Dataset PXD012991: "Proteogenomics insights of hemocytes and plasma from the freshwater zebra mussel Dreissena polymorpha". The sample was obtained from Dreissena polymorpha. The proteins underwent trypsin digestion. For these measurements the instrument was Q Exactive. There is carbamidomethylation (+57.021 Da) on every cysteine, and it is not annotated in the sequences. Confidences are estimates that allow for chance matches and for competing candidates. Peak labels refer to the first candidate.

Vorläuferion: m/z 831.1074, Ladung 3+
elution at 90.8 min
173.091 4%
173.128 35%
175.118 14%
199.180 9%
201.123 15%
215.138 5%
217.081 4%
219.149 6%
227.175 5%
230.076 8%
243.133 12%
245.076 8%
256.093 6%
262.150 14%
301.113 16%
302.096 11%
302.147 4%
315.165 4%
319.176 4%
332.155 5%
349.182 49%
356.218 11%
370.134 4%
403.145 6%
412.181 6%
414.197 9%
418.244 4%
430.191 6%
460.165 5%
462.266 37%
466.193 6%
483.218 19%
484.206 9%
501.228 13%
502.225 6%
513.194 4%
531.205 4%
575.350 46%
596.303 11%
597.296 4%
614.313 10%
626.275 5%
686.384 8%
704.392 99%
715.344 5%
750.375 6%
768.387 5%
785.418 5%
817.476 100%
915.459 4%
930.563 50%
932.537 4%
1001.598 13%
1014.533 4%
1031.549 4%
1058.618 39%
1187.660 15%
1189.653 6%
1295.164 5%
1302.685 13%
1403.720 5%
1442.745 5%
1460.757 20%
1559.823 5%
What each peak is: no ion series assigned
Peptide candidates: unassigned
Neutral mass: 2490.300 Da